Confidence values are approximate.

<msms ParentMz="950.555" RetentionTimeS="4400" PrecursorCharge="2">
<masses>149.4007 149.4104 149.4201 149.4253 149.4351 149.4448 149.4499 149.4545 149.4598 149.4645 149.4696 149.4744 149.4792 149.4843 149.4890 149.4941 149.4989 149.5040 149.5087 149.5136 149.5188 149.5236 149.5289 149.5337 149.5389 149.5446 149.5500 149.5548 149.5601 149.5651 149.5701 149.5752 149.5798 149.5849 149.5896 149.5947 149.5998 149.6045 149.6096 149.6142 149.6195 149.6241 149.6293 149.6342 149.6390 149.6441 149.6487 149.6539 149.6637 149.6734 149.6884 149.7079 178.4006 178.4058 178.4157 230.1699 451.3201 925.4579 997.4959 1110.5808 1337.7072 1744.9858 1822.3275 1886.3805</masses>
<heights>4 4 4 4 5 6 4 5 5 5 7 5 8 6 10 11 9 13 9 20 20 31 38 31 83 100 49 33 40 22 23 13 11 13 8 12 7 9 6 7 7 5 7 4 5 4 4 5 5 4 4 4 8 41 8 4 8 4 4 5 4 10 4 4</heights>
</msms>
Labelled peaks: none
Sequences that fit: unidentified
Precursor neutral mass: 1899.095 Da

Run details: The sample was sourced from Homo sapiens. Sample details: strain: HCT116; material: cell lysate; extract: soluble fraction after 48-58 °C heat gradient; multiplexed treatments: water control, O-acetyl-ADP-ribose, ADP-ribose, nicotinamide, NAD, AMP (1 mM each). The peptides come from proteins digested with trypsin. Spectra from Orbitrap Fusion Lumos, fragmentation method HCD.